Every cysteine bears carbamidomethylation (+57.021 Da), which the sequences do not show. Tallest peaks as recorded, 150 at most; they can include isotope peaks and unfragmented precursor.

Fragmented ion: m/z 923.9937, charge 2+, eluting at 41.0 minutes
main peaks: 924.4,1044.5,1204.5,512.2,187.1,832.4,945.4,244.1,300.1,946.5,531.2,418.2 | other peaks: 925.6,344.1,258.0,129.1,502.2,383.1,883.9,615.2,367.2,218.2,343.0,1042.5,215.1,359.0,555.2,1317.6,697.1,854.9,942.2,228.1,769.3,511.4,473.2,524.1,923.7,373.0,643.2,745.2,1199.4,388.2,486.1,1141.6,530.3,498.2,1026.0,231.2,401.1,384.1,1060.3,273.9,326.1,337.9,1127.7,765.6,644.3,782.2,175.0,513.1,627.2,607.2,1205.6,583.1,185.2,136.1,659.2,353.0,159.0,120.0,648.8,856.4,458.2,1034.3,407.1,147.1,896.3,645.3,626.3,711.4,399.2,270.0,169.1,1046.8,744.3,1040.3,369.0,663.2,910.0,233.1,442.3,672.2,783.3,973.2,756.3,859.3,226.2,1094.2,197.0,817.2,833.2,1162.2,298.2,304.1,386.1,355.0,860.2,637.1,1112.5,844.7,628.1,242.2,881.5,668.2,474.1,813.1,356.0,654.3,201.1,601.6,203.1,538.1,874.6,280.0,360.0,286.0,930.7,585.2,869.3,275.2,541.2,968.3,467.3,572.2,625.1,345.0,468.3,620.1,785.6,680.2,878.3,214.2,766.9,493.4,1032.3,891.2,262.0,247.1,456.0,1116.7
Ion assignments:
| m/z | ion |
|---|---|
| 147.1 | y1 |
| 218.2 | y2 |
| 418.2 | y4 |
| 531.2 | y5 |
| 745.2 | y7 |
| 832.4 | y8 |
| 945.4 | y9 |
| 1044.5 | y10 |
| 1204.5 | y11 |
| 1317.6 | y12 |
| 187.1 | b2 |
| 300.1 | b3 |
| 401.1 | b4 |
| 530.3 | b5 |
| 643.2 | b6 |
| 129.1 | y1-H2O |
| 383.1 | b4-H2O |
| 512.2 | b5-H2O |
| 625.1 | b6-H2O |
| 159.0 | a2 |
| 373.0 | a4 |
| 513.1 | b5-H2O isotope |
| 833.2 | y8 isotope |
| 946.5 | y9 isotope |
| 1205.6 | y11 isotope |
Matches: {"DALTEICVLSDVISIAK": "very strong, 99%"}
Mods: only the fixed ones
Molecular formula: C80H139N19O28S
Cleavages seen: 13 of 16
From protein: Mediator of RNA polymerase II transcription subunit 17 (MED17, Q9VEC1)
Position in protein: 91-107
Organism: Drosophila melanogaster
Order taken from the database: D1-A2, D11-V12, S14-I15

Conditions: The study's record names Drosophila melanogaster and Homo sapiens. The digestion used trypsin. The instrument used was Orbitrap Fusion. Fragments were measured at unit resolution, so match them within 0.5 m/z.